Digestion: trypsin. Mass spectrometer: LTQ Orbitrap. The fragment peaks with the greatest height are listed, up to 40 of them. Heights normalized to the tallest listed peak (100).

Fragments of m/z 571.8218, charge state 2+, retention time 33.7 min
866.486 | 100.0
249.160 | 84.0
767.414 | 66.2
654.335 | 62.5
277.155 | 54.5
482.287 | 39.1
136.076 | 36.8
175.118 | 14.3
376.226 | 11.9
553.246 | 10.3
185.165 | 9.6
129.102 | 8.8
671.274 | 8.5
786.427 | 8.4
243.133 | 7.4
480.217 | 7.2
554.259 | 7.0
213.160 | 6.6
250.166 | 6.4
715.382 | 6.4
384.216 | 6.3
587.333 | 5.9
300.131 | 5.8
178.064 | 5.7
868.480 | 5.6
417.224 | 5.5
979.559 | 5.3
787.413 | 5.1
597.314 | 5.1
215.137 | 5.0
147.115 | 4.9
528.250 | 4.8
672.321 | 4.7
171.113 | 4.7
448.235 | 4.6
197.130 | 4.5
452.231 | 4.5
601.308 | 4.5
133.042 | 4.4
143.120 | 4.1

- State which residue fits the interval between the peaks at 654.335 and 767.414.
  The gap equals 113.079 and corresponds to leucine or isoleucine (L/I), which has a residue mass of 113.084.

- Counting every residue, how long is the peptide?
  10 amino acid residues.

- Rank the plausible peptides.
  YIVLGDGHIR (confidence 0.99)

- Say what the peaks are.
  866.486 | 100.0 [y8]
249.160 | 84.0 [a2]
767.414 | 66.2 [y7]
654.335 | 62.5 [y6]
277.155 | 54.5 [b2]
482.287 | 39.1 [y4]
136.076 | 36.8 [Y immonium]
175.118 | 14.3 [y1]
376.226 | 11.9 [b3]
553.246 | 10.3 [?]
185.165 | 9.6 [int(IV-28)]
129.102 | 8.8 [?]
671.274 | 8.5 [?]
786.427 | 8.4 [?]
243.133 | 7.4 [?]
480.217 | 7.2 [?]
554.259 | 7.0 [?]
213.160 | 6.6 [int(IV)]
250.166 | 6.4 [?]
715.382 | 6.4 [?]
384.216 | 6.3 [y7(2+)]
587.333 | 5.9 [?]
300.131 | 5.8 [?]
178.064 | 5.7 [?]
868.480 | 5.6 [?]
417.224 | 5.5 [?]
979.559 | 5.3 [y9]
787.413 | 5.1 [?]
597.314 | 5.1 [y5]
215.137 | 5.0 [?]
147.115 | 4.9 [?]
528.250 | 4.8 [?]
672.321 | 4.7 [?]
171.113 | 4.7 [int(LG)]
448.235 | 4.6 [?]
197.130 | 4.5 [?]
452.231 | 4.5 [?]
601.308 | 4.5 [?]
133.042 | 4.4 [?]
143.120 | 4.1 [?]

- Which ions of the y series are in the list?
  y1, y4, y5, y6, y7, y8 and y9.

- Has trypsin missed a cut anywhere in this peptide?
  None were missed.

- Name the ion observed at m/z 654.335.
  Ion y6 is the peak at m/z 654.335: the last 6 residues (GDGHIR), charge 1+.